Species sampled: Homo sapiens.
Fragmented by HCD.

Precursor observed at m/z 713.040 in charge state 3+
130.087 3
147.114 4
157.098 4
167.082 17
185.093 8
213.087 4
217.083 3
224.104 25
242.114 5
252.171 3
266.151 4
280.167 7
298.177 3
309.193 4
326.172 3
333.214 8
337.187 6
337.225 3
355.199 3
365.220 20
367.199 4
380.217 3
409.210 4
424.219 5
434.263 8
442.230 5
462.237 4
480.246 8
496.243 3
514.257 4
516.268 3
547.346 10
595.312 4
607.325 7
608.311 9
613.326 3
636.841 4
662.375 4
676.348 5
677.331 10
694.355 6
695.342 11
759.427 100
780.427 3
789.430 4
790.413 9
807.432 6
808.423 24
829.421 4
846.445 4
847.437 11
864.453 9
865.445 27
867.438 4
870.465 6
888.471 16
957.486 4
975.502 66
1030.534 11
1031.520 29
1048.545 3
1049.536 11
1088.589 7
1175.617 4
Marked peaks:
- 147.114: y1
- 333.214: y3
- 434.263: y4
- 547.346: y5
- 662.375: y6
- 759.427: y7
- 380.217: y7²⁺
- 888.471: y8
- 975.502: y9
- 1088.589: y10
- 1175.617: y11
- 636.841: y12²⁺
- 266.151: b3
- 365.220: b4
- 480.246: b5
- 608.311: b7
- 695.342: b8
- 808.423: b9
- 865.445: b10
- 1049.536: b12
- 130.087: y1-NH3
- 870.465: y8-H2O
- 957.486: y9-H2O
- 462.237: b5-H2O
- 677.331: b8-H2O
- 790.413: b9-H2O
- 847.437: b10-H2O
- 1031.520: b12-H2O
- 337.225: a4
- 780.427: a9
- 157.098: int(PS-CO)
- 167.082: int(PS-H2O)
- 185.093: int(PS)
- 213.087: int(PD)
- 217.083: int(SE)
- 224.104: int(GPS-H2O)
- 242.114: int(GPS)
- 280.167: int(PSI-H2O)
- 298.177: int(PSI)
- 326.172: int(PDL)
- 355.199: int(SLGP)
- 514.257: int(PSISE)
- 613.326: int(PDLTSV)
ID: PPAVN[+0.9840]GASLGPSISEPDLTSVK
Estimated probability: 99%
Alternative assignments: none
Theoretical neutral mass: 2136.0950 Da
Backbone bonds with an ion: 17 of 21
Observed mass: 2136.098 Da
Order not fixed by the main ion series: P1-A3, G6-A7, S20-V21